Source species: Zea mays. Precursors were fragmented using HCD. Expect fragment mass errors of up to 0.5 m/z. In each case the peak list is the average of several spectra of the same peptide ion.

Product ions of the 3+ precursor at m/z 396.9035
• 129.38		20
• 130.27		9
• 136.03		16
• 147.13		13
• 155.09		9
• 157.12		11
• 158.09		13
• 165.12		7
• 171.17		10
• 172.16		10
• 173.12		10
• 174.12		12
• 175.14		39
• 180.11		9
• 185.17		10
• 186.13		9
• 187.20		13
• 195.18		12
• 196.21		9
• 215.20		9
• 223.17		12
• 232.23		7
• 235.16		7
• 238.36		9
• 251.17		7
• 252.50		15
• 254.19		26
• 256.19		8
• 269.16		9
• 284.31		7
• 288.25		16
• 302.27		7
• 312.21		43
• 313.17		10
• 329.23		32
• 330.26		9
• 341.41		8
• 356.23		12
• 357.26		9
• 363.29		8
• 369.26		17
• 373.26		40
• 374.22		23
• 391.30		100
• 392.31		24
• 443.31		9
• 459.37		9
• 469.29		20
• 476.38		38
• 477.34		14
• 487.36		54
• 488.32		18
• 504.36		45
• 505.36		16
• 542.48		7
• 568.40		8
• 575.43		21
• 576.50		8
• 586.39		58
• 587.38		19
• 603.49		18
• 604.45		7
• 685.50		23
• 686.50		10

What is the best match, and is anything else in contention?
{"RPHIVVGTPGR": 0.99}

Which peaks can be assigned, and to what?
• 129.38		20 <none>
• 130.27		9 <none>
• 136.03		16 <none>
• 147.13		13 <none>
• 155.09		9 <none>
• 157.12		11 <y1-H2O>
• 158.09		13 <none>
• 165.12		7 <y3++>
• 171.17		10 <none>
• 172.16		10 <none>
• 173.12		10 <none>
• 174.12		12 <none>
• 175.14		39 <y1>
• 180.11		9 <none>
• 185.17		10 <none>
• 186.13		9 <none>
• 187.20		13 <none>
• 195.18		12 <none>
• 196.21		9 <none>
• 215.20		9 <y2-NH3>
• 223.17		12 <none>
• 232.23		7 <y2>
• 235.16		7 <none>
• 238.36		9 <none>
• 251.17		7 <none>
• 252.50		15 <none>
• 254.19		26 <b2>
• 256.19		8 <none>
• 269.16		9 <none>
• 284.31		7 <none>
• 288.25		16 <none>
• 302.27		7 <b5++>
• 312.21		43 <none>
• 313.17		10 <none>
• 329.23		32 <y3>
• 330.26		9 <none>
• 341.41		8 <none>
• 356.23		12 <none>
• 357.26		9 <none>
• 363.29		8 <a3>
• 369.26		17 <none>
• 373.26		40 <b3-H2O>
• 374.22		23 <none>
• 391.30		100 <none>
• 392.31		24 <none>
• 443.31		9 <none>
• 459.37		9 <none>
• 469.29		20 <none>
• 476.38		38 <a4>
• 477.34		14 <none>
• 487.36		54 <y5>
• 488.32		18 <y5 iso1>
• 504.36		45 <b4>
• 505.36		16 <b4 iso1>
• 542.48		7 <none>
• 568.40		8 <none>
• 575.43		21 <none>
• 576.50		8 <none>
• 586.39		58 <y6>
• 587.38		19 <y6 iso1>
• 603.49		18 <b5>
• 604.45		7 <b5 iso1>
• 685.50		23 <y7 or b6-NH3>
• 686.50		10 <none>

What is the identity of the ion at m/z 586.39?
The peak at m/z 586.39 belongs to y6, i.e. the last 6 residues (VGTPGR), charge 1+.